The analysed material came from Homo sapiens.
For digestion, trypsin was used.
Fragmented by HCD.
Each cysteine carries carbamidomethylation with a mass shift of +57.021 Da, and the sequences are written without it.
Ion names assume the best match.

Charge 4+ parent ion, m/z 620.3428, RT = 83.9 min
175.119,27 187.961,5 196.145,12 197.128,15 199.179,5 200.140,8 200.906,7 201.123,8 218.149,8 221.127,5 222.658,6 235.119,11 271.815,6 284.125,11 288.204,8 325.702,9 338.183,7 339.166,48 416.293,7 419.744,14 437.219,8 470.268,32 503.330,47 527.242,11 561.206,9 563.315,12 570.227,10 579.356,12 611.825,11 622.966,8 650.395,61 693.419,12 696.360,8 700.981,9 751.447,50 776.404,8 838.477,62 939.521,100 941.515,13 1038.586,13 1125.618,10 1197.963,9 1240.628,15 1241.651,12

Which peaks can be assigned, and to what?
175.119 y1
200.140 y3-NH3²⁺
201.123 int VT
288.204 y2
325.702 y5²⁺
338.183 b3-H2O
339.166 b3-NH3
416.293 y3
419.744 y7²⁺
470.268 y8²⁺
503.330 y4
563.315 y10²⁺
579.356 b5-H2O
611.825 y11-H2O²⁺
650.395 y5
693.419 b6-NH3
751.447 y6
838.477 y7
939.521 y8
1038.586 y9
1125.618 y10

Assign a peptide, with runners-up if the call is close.
QLNLKLLDNWDSVTSTFSKLR
Confidence in the match: probable, 90%

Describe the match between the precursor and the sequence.
The m/z calculates to 620.3392, so the error is +5.8 ppm.

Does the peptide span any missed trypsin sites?
2, on the C-terminal side of K5 and K19.

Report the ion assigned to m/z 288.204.
The peak at m/z 288.204 is assigned to y2, which represents the last 2 residues (LR), charge 1+.

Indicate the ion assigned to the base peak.
That's y8 at m/z 939.521, in other words the last 8 residues (TSTFSKLR), charge 1+.